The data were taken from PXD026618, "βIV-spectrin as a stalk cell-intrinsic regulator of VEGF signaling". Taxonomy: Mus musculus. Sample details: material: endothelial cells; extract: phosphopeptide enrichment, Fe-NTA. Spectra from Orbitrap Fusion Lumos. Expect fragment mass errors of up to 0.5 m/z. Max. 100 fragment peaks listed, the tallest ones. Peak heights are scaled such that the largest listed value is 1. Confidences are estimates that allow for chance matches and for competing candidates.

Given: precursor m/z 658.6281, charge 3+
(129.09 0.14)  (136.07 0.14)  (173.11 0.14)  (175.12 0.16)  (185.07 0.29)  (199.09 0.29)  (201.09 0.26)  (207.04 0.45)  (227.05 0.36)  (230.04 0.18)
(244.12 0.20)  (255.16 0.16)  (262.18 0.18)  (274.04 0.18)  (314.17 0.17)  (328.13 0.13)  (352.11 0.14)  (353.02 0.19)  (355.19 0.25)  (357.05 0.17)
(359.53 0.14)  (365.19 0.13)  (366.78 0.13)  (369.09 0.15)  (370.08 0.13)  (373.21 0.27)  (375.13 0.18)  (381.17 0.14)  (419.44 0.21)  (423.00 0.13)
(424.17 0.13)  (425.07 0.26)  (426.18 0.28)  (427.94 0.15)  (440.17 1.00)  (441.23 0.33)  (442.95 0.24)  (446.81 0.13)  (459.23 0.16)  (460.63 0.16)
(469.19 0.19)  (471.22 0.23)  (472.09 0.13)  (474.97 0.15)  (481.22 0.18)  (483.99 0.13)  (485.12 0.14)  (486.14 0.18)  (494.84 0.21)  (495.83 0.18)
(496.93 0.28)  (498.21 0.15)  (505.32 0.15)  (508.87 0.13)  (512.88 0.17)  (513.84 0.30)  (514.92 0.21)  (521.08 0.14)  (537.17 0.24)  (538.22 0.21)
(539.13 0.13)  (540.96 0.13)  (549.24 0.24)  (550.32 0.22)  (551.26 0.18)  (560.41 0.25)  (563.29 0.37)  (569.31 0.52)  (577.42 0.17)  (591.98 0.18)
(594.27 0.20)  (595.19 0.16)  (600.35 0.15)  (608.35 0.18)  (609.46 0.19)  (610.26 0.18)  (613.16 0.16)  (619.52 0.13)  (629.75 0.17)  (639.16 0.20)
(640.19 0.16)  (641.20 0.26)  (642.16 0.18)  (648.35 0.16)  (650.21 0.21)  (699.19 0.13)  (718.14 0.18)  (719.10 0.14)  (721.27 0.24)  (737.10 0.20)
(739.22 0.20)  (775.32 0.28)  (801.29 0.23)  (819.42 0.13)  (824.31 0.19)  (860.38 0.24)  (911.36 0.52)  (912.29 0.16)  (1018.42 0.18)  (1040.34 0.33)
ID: SRLT[Phospho]PTTPESSSTGTEDK (confidence 80%); or S[Phospho]RLTPTTPESSSTGTEDK (confidence 10%); or SRLTPTT[Phospho]PESSSTGTEDK (confidence 5%)
Precursor neutral mass: 1972.862 Da
Peaks accounted for, taking the likeliest candidate:
- 227.05: b2-NH3
- 244.12: b2 or y2-H2O
- 262.18: y2
- 357.05: b3
- 440.17: b4-H3PO4
- 441.23: b4-H3PO4 isotope
- 549.24: y5
- 569.31: y11++
- 650.21: y6
- 824.31: y8
- 911.36: y9
- 912.29: y9 isotope
- 1040.34: y10